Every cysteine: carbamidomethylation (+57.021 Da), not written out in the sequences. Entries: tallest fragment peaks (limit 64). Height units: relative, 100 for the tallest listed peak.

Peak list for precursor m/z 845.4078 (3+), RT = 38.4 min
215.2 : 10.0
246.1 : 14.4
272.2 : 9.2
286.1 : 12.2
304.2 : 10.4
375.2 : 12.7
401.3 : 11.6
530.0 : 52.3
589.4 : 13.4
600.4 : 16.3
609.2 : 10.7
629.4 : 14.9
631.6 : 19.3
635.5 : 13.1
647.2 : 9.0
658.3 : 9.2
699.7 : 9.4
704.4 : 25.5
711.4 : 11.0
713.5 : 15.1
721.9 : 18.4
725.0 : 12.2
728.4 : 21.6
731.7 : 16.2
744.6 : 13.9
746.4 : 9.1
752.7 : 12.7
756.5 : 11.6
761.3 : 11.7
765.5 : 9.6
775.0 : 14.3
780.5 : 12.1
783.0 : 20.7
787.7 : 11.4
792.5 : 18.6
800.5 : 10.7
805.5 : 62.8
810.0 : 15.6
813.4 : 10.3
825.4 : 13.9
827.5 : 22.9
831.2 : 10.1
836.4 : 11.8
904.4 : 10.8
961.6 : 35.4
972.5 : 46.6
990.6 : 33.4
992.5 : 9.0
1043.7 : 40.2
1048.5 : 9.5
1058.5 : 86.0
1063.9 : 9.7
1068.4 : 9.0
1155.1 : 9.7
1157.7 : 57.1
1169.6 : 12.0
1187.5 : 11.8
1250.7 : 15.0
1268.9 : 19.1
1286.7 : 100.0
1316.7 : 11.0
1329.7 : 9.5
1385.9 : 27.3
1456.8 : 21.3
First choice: EPPFFKDFPLEEPGVTDIDDAR
Confidence in the match: 0.90
Close rivals: n/a
Precursor error: +0.1 ppm
Matched intensity: 34%
Bond coverage: 10 of 21
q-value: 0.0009
Residues whose order the peaks leave open: E1-K6, D7-L10, I18-D20, A21-R22
Fragment ions: y2 +AR (246.1) | y5 +IDD (589.4) | y6 +D (704.4) | y7 +T (805.5) | y8 +V (904.4) | y9 +G (961.6) | y10 +P (1058.5) | y10 2+ (530.0) | y11 +E (1187.5) | y12 +E (1316.7) | b6 (746.4) | b13 2+ (787.7) | b5-H2O (600.4) | b6-H2O (728.4) | b8-H2O (990.6) | b11-H2O (1329.7)

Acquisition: Sample details: run type: fraction series; organism: Candidatus Nanohaloarchaeum antarcticus with Halorubrum lacusprofundi (enrichment co-culture); material: cells (whole cell protein extract); extract: SDS-PAGE gel slice, in-gel trypsin digest; fraction: gel slice 95-175 kDa. Digestion protease: trypsin. Mass spectrometer: Orbitrap Fusion Lumos. The fragment scans are low resolution (about ±0.5 m/z).